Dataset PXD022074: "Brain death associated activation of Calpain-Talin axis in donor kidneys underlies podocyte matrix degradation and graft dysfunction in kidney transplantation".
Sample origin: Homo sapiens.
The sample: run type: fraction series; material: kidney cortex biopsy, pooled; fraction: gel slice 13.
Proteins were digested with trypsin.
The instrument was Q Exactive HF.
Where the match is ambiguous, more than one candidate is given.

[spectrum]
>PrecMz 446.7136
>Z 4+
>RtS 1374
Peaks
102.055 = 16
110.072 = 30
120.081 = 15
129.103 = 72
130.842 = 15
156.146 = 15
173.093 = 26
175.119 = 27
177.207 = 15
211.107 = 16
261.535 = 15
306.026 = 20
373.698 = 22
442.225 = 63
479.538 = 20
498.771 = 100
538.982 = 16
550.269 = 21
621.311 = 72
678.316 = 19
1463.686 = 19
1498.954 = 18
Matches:
#1 LNSNDEDIHTANERR | strong
Monoisotopic mass: 1782.8245 Da
Precursor error: +0.4 ppm
Explained intensity: 49%
Bond coverage: 5 of 14
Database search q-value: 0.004
Order taken from the database: L1-N4, D5-D7, T10-R14
Peak labels: imm E at 102.055, imm H at 110.072, internal TA at 173.093, y1+ at 175.119, b2-NH3+ at 211.107, y6++ at 373.698, y7++ at 442.225, y8++ at 498.771, y11++ at 678.316